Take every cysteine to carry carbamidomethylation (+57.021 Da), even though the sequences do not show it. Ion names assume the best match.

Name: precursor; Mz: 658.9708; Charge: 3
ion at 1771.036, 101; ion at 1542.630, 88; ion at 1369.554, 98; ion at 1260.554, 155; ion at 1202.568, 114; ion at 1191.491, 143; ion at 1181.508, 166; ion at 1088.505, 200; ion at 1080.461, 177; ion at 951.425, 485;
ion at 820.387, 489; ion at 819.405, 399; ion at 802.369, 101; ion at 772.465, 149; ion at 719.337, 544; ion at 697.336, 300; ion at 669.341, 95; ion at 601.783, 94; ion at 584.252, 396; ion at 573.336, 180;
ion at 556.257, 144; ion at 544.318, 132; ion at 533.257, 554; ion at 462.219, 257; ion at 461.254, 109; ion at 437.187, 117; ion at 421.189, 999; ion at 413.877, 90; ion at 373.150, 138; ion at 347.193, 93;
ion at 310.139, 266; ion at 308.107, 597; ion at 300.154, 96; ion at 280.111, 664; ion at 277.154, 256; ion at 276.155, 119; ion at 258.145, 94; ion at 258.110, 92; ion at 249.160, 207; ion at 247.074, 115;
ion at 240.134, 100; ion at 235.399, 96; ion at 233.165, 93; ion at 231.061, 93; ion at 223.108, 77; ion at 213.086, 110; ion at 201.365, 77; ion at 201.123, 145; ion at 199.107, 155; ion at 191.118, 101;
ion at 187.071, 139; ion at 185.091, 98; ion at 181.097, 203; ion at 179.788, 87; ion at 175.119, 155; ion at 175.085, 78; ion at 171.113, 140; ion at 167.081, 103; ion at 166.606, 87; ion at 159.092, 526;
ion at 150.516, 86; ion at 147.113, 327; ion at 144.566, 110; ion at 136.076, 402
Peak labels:
136.076: imm. Y
147.113: y1
159.092: imm. W
171.113: PT-CO internal
181.097: PT-H2O internal
187.071: AD internal
199.107: PT internal
249.160: IY-CO internal
258.110: ADA internal
258.145: y2-H2O
276.155: y2
277.154: IY internal
280.111: a2
308.107: b2
347.193: y3
373.150: WAD internal
421.189: b3
462.219: y4
533.257: y5
556.257: a4
584.252: b4
669.341: a5
697.336: b5
719.337: y6
802.369: y7-H2O
820.387: y7
951.425: y8
1080.461: y9
1181.508: y10
1260.554: y11-H2O
First choice: CFIYIPTEMTWADAEK
Reliability: 0.99
Alternatives: none close
Modified residues: only the fixed ones
Monoisotopic mass: 1973.8903 Da
Precursor mass error: +0.1 ppm
Intensity explained: 68%

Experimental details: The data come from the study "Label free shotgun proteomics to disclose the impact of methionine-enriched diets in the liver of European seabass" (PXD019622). The analysed material came from Dicentrarchus labrax. Sample details: material: liver; time: 85 days of feeding. The proteins had been digested by trypsin. Mass spectrometer: Q Exactive.